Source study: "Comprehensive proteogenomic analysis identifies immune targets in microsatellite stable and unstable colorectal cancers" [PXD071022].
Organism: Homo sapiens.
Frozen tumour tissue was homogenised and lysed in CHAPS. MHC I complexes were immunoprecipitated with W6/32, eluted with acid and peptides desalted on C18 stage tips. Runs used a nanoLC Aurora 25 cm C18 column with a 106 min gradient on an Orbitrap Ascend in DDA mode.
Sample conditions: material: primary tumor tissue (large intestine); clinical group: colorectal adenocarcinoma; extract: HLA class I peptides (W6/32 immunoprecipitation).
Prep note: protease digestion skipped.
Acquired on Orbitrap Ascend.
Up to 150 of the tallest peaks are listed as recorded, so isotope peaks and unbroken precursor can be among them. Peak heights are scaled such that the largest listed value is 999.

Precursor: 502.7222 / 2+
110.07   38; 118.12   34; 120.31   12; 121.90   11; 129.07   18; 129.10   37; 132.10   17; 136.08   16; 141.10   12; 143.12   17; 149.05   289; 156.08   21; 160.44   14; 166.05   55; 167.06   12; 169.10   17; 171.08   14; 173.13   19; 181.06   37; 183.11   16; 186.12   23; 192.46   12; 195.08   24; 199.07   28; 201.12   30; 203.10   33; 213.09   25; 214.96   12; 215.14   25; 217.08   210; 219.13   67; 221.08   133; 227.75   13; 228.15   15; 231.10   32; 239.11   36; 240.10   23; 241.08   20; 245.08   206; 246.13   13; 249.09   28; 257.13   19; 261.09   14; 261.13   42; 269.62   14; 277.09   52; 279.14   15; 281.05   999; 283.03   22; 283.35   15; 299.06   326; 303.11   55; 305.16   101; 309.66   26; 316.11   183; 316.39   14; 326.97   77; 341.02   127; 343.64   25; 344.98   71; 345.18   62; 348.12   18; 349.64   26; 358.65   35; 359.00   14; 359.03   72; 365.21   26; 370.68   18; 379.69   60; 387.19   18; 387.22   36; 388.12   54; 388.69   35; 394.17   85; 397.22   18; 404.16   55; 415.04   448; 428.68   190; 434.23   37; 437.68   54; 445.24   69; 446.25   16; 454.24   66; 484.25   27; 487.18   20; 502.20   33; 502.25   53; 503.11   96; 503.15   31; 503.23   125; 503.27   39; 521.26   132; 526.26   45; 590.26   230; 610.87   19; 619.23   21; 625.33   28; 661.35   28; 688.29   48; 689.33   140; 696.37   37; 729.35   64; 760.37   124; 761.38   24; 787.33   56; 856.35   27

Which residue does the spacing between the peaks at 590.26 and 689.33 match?
Observed difference: 99.07. Matching residue: valine (V). Residue mass: 99.07.

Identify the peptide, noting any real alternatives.
DEAVSVTHM[+15.9949] (99%)

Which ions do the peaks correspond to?
* 110.07 = imm H
* 166.05 = y_1
* 167.06 = y_1+i
* 217.08 = a_2
* 239.11 = y_2-64
* 245.08 = b_2
* 303.11 = y_2
* 316.11 = b_3
* 387.22 = internal VSVT
* 404.16 = y_3
* 526.26 = y_5-64
* 590.26 = y_5
* 625.33 = y_6-64
* 689.33 = y_6
* 696.37 = y_7-64
* 760.37 = y_7

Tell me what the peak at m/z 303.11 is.
The ion observed at m/z 303.11 is y_2. It represents the last 2 residues (HM), charge 1+.

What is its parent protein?
Rho guanine nucleotide exchange factor 10-like protein (ARHGEF10L, Q9HCE6), residues 1011 to 1019.

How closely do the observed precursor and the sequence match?
A theoretical m/z of 502.7213 puts the error at +1.8 ppm.